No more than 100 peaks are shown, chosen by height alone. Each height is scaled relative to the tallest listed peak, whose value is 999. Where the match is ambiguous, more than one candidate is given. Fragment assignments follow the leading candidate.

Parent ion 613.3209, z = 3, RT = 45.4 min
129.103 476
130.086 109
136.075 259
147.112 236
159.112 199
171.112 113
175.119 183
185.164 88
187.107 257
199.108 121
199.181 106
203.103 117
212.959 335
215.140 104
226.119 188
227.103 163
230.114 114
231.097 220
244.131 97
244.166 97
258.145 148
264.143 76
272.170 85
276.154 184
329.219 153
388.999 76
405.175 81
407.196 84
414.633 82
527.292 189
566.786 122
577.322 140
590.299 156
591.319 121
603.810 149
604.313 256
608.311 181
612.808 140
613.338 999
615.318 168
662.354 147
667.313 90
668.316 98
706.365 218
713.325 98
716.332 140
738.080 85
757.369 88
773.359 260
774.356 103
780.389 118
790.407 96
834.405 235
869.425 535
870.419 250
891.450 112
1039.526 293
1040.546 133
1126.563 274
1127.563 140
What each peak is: {"147.112": "y1", "276.154": "y2", "407.196": "y3", "591.319": "y5", "662.354": "y6", "790.407": "y7", "891.450": "y8", "608.311": "b6", "834.405": "b8", "129.103": "y1-H2O", "130.086": "y1-NH3", "258.145": "y2-H2O", "590.299": "b6-H2O", "615.318": "b12-H2O++", "230.114": "internal-AAS"}
Putative IDs:
1. HLQAASPELTQAAIMEK (almost certain, 99%)
Formula: C79H132N22O26S | Calculated monoisotopic mass: 1836.9404 Da | Precursor mass error: +0.3 ppm | Cleavages seen: 9 of 16 | Organism: Bos taurus | Neutral mass: 1836.941 Da | Residues whose order the peaks leave open: H1-S6, P7-E8, A13-I14

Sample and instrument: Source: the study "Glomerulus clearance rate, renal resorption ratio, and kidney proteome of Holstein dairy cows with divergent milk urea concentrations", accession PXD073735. The sample derives from Bos taurus. Sample conditions: strain: German Holstein; material: kidney cortex and medulla; medium: total mixed ration, 15% crude protein. Digestion was done with trypsin. Data were collected on Q Exactive HF.